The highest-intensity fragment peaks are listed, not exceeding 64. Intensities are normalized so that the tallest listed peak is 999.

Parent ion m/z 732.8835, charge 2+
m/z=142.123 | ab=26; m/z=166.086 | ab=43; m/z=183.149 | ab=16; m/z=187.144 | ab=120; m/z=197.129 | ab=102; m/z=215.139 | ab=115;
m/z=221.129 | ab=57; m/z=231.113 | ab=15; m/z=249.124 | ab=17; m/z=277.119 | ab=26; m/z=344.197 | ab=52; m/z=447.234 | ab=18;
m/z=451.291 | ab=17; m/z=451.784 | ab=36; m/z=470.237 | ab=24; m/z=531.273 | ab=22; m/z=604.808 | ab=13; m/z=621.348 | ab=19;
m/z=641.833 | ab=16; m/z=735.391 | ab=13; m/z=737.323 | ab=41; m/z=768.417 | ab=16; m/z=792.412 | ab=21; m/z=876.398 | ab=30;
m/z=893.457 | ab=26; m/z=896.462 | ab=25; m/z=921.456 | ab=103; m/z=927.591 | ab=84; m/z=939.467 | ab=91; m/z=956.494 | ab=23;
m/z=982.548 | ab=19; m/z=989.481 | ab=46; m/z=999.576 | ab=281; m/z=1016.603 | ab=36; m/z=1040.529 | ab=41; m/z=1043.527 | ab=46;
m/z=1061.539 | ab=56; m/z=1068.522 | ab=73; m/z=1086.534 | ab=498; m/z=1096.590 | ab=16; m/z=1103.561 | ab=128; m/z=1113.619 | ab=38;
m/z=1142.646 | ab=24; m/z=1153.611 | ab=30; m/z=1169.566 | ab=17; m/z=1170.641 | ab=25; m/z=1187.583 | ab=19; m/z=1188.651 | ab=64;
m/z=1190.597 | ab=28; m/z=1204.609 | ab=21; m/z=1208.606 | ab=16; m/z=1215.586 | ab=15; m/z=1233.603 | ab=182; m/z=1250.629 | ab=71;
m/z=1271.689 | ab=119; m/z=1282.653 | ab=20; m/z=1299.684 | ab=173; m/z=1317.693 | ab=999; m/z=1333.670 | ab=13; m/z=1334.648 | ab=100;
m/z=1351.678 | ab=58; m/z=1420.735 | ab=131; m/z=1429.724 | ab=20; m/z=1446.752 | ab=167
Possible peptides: {"ITFPIRRDNGEF": "99%"}
Mods: none
Elemental formula: C66H101N19O19
Share of listed intensity explained: 51%
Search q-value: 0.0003
Protein match: Glutamate dehydrogenase (gdh-1, Q23621)
Protein positions: 96-107
Measured neutral mass: 1463.752 Da
Marked peaks:
mz,ion
1086.53,y9-NH3
999.58,b8
1233.60,y10-NH3
1299.68,b11
1103.56,y9
187.14,a2
1271.69,a11
215.14,b2
197.13,b2-H2O
1334.65,y11-NH3
1250.63,y10
1351.68,y11
221.13,int TF-CO
344.20,b3-H2O
989.48,y8-NH3
166.09,y1
737.32,y6
1113.62,b9
876.40,y7-NH3
1153.61,b10-NH3
277.12,y2-H2O
1170.64,b10
1142.65,a10
1282.65,b11-NH3
982.55,b8-NH3
249.12,int TF
641.83,b11-NH3^2+
1096.59,b9-NH3
231.11,int TF-H2O
1333.67,y11-H2O

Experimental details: Species sampled: Caenorhabditis elegans. Experimental condition: strain: syp-4::ha(ie29); gfp::cosa-1(meIs8); genotype: HA-tagged SYP-4, GFP-tagged COSA-1; material: meiotic nuclei from germline; time: young adult (48 hours after L1); medium: peptone-enriched nematode growth medium with E. coli OP50; treatment: bait: anti-HA antibody (SYP-4::HA); extract: anti-HA immunoprecipitation, in-gel digestion. Digestion protease: chymotrypsin.